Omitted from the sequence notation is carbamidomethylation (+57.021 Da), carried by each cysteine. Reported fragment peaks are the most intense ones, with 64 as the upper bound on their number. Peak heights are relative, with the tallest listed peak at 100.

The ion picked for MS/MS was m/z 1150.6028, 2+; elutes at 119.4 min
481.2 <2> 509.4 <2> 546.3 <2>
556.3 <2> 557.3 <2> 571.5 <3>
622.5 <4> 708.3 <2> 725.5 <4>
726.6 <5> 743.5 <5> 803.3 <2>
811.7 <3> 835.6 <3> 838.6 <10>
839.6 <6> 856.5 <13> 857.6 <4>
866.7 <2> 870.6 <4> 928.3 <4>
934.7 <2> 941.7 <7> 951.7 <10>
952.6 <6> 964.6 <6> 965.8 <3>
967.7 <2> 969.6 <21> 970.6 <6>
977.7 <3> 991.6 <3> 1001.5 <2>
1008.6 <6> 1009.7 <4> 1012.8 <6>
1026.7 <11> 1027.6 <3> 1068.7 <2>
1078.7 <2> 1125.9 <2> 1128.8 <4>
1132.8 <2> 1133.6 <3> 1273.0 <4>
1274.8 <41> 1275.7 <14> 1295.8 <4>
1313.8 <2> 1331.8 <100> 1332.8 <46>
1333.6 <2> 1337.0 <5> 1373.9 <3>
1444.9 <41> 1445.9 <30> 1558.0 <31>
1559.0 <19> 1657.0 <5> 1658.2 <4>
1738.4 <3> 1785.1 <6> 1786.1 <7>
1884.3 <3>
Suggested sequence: SGGQSVQVIIGPNVEFAAEELR
Match probability: 0.99
Modifications: none
Elemental formula: C100H162N28O34
Theoretical neutral mass: 2299.1808 Da
Mass error: +4.4 ppm
Matched intensity: 82%
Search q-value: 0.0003
From protein: PTS system N-acetylglucosamine-specific EIICB component (nagP, O34521)
Position in protein: 427-448
Taxon: Bacillus subtilis
Observed mass: 2299.191 Da
Order not shown by the fragments: S1-V6, P12-V14, F16-A18, E19-R22
Fragment ions:
546.3 y4
725.5 b8-H2O
726.6 b8-NH3
743.5 b8
835.6 y7
838.6 b9-H2O
856.5 b9
857.6 b9 isotope
941.7 a10
951.7 b10-H2O
964.6 y8
965.8 y8 isotope
969.6 b10
970.6 b10 isotope
1008.6 b11-H2O
1026.7 b11
1027.6 b11 isotope
1274.8 y11
1275.7 y11 isotope
1313.8 y12-H2O
1331.8 y12
1332.8 y12 isotope
1337.0 b14
1444.9 y13
1445.9 y13 isotope
1558.0 y14
1559.0 y14 isotope
1657.0 y15
1658.2 y15 isotope
1785.1 y16
1786.1 y16 isotope

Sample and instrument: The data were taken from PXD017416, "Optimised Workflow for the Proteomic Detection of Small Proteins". Species: Bacillus subtilis subsp. subtilis str. 168. The sample: strain: 168 trp+; material: cells; extract: trypsin digest; method: LTQ Orbitrap Elite, CID. Proteins were proteolysed with trypsin. Precursor fragmentation: CID. Fragment masses are of low resolution, good to about 0.5 m/z.